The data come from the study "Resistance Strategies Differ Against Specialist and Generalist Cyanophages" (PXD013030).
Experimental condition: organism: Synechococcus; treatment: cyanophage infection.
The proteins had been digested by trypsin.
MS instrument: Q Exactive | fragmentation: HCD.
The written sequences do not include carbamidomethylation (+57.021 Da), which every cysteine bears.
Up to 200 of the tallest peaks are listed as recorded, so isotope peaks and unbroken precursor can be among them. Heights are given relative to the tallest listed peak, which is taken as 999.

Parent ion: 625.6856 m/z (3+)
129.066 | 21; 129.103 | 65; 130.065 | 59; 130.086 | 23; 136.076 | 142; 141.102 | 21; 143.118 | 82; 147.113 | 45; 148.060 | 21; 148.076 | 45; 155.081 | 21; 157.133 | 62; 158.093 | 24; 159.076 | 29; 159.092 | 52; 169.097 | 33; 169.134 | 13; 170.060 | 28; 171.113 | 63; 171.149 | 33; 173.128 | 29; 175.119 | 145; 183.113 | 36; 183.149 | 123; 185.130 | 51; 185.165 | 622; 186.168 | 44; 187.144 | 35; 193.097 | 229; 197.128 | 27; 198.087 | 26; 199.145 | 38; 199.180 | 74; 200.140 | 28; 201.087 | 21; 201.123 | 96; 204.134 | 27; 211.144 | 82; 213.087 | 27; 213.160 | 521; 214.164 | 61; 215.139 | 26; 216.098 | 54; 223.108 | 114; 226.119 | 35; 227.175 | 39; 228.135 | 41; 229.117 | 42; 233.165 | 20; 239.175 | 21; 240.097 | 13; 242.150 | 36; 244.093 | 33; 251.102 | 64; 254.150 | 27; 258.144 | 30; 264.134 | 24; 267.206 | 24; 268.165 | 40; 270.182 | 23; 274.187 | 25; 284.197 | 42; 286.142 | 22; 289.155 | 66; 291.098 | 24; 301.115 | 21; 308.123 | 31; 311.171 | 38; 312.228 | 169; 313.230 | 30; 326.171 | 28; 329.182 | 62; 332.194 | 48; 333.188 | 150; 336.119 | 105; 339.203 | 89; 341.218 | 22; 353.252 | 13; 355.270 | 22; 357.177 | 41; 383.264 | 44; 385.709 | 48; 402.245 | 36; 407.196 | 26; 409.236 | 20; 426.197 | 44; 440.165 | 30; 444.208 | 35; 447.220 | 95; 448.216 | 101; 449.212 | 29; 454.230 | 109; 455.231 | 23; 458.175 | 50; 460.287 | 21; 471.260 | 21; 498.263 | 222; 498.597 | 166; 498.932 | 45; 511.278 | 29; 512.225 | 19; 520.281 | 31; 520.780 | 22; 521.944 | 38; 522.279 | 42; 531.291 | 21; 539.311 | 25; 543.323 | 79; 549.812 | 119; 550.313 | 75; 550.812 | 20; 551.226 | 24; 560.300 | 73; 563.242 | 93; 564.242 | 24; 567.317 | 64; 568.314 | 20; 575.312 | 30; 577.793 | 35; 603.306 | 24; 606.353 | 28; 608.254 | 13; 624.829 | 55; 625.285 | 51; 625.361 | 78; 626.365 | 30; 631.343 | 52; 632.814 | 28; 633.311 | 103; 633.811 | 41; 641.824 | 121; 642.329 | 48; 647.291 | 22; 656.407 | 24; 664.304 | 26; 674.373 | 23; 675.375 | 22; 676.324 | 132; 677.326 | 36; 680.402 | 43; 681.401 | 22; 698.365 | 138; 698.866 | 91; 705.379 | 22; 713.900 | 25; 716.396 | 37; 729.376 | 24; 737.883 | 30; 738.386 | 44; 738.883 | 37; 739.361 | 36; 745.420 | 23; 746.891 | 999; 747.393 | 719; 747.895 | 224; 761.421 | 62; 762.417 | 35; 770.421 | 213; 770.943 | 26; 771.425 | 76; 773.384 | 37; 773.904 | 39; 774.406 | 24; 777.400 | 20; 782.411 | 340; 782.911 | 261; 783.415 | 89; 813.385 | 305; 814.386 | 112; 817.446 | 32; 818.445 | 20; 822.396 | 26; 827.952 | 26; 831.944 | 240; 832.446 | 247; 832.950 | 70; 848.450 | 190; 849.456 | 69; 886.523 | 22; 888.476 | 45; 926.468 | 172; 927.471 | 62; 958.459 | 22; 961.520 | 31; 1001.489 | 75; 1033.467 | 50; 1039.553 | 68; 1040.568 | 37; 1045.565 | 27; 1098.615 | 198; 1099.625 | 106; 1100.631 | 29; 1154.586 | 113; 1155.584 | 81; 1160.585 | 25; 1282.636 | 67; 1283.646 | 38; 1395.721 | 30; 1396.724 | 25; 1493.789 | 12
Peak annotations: 175.119 y1 | 333.188 y3 | 448.216 y4 | 563.242 y5 | 676.324 y6 | 813.385 y7 | 407.196 y7 2+ | 926.468 y8 | 1039.553 y9 | 520.281 y9 2+ | 1154.586 y10 | 577.793 y10 2+ | 1282.636 y11 | 641.824 y11 2+ | 1395.721 y12 | 698.365 y12 2+ | 746.891 y13 2+ | 782.411 y14 2+ | 521.944 y14 3+ | 831.944 y15 2+ | 213.160 b2 | 312.228 b3 | 383.264 b4 | 158.093 y1-NH3 | 216.098 y4-NH3 2+ | 511.278 y9-H2O 2+ | 632.814 y11-H2O 2+ | 633.311 y11-NH3 2+ | 737.883 y13-H2O 2+ | 773.904 y14-NH3 2+ | 185.165 a2 | 355.270 a4 | 141.102 AP-CO internal | 143.118 VA-CO internal | 159.076 SA internal | 169.097 AP internal | 171.113 VA internal | 171.149 VV-CO internal | 183.149 PL-CO internal | 199.145 VV internal | 199.180 LL-CO internal | 201.123 DL-CO internal | 211.144 PL internal | 227.175 LL internal | 229.117 DL internal | 242.150 LQ internal | 244.093 QD internal | 268.165 VAP internal | 270.182 VVA internal | 339.203 PLQ internal | 357.177 LQD internal | 454.230 PLQD internal | 567.317 PLQDL internal | 680.402 PLQDLL internal | 186.168 a2 iso1 | 214.164 b2 iso1 | 313.230 b3 iso1 | 455.231 PLQD internal iso1 | 520.780 y9 2+ iso1 | 522.279 y14 3+ iso1 | 564.242 y5 iso1 | 633.811 y11-NH3 2+ iso1 | 642.329 y11 2+ iso1 | 677.326 y6 iso1 | 681.401 PLQDLL internal iso1 | 698.866 y12 2+ iso1 | 738.386 y13-H2O 2+ iso1 | 738.883 y13-H2O 2+ iso2 | 747.393 y13 2+ iso1 | 747.895 y13 2+ iso2 | 774.406 y14-NH3 2+ iso1 | 782.911 y14 2+ iso1 | 783.415 y14 2+ iso2 | 814.386 y7 iso1 | 832.446 y15 2+ iso1 | 832.950 y15 2+ iso2 | 927.471 y8 iso1 | 1155.584 y10 iso1 | 1283.646 y11 iso1 | 1396.724 y12 iso1
Proposed peptide: LVVAPLQDLLHLDDSAR
Match probability: 99%
Monoisotopic mass: 1874.0262 Da
Precursor mass error: +4.7 ppm
Explained intensity: 61%
Cleavages seen: 14 of 16
Measured neutral mass: 1874.035 Da
Cleavage: one end was not made by the enzyme